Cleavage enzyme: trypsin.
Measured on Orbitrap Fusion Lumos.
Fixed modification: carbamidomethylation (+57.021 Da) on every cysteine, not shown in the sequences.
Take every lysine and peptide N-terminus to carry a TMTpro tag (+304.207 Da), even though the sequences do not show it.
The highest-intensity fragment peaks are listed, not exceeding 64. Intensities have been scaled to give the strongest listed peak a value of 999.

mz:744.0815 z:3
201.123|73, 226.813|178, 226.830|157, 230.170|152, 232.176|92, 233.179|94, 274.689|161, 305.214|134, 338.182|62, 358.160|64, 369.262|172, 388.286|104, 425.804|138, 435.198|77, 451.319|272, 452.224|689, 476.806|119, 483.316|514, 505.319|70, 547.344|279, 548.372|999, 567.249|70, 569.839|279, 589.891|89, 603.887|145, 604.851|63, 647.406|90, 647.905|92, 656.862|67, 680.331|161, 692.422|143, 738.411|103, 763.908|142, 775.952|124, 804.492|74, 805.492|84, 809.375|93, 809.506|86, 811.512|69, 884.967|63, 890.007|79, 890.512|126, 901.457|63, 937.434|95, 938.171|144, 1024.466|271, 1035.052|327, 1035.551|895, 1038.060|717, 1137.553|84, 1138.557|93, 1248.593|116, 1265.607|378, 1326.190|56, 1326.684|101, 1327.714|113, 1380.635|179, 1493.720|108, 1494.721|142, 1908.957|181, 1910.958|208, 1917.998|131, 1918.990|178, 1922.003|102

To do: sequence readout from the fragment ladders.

Precursor m/z 744.0815, charge 3+, neutral mass 2229.223 Da.

Stepping through the y ions from the C-terminus, beginning from water plus a proton (19.018):
y2 338.182: +319.164 = a gap consistent with R + Y
y3 452.224: +114.042 = N
y4 567.249: +115.025 = D
y5 680.331: +113.082 = L/I
y6 809.375: +129.044 = E
y7 937.434: +128.059 = Q
y8 1024.466: +87.032 = S
y9 1137.553: +113.087 = L/I
y10 1265.607: +128.054 = Q
y11 1380.635: +115.028 = D
y12 1493.720: +113.085 = L/I
Between the last y ion and the whole peptide (MH+): 736.51 = K(+304.21) with the terminal +304.21

That gives KLDQLSQELDN[319.164]; these steps do not settle the rest. Mass does not tell L from I, so L stands for either.

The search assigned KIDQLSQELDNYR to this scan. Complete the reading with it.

YR weighs 319.164, for the gap of 319.164.
Total: 2229.225 Da calculated, 2229.223 Da from the precursor.

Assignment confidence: firm
Fragment annotation:
305.214,intact tag
338.182,y2
358.160,ELD internal
369.262,b1++
425.804,b2++
435.198,y3-NH3
452.224,y3
483.316,b3++
547.344,b4++
567.249,y4
603.887,b5++
647.406,b6++
647.905,b6++ isotope
680.331,y5
738.411,parent-NH3+++
775.952,b8++
809.375,y6
890.007,b10++
890.512,b10++ isotope
937.434,y7
1024.466,y8
1137.553,y9
1138.557,y9 isotope
1248.593,y10-NH3
1265.607,y10
1380.635,y11
1493.720,y12
1494.721,y12 isotope